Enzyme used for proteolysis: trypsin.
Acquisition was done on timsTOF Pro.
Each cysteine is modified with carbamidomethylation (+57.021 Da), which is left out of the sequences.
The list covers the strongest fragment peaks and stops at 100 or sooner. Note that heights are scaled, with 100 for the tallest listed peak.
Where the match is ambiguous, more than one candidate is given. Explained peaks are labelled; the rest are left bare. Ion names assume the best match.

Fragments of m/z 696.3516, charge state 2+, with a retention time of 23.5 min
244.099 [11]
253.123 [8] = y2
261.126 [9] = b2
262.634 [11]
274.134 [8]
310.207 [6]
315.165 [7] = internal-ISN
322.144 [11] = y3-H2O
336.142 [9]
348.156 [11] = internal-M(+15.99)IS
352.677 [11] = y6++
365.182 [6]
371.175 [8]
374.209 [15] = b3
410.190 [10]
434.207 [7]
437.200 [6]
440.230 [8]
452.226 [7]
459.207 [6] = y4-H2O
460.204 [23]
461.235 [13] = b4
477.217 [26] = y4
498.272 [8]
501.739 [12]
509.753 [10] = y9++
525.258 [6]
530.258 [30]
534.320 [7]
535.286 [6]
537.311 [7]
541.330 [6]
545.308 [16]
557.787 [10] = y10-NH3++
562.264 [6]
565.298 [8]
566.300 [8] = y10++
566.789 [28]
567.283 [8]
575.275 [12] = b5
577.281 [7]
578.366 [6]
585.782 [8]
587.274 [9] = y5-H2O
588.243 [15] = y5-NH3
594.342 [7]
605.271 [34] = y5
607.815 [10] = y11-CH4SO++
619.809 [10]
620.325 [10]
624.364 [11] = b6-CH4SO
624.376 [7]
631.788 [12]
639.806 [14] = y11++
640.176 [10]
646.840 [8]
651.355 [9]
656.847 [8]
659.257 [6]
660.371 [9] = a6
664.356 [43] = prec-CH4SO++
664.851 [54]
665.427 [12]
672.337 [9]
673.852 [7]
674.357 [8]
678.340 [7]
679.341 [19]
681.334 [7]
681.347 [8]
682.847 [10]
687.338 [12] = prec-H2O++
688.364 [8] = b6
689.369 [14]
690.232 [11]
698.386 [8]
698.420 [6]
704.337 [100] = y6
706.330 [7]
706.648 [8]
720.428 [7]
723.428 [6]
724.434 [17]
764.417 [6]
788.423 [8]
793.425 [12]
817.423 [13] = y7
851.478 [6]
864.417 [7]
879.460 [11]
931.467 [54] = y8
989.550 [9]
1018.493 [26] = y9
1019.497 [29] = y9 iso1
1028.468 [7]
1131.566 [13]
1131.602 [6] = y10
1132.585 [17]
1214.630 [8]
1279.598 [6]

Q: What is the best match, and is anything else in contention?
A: LM(+15.99)ISNIVQHSPH - 0.99

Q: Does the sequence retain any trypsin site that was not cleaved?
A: None were missed.

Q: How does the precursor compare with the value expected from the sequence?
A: Since the calculated m/z is 696.3586, the error works out to -10.1 ppm.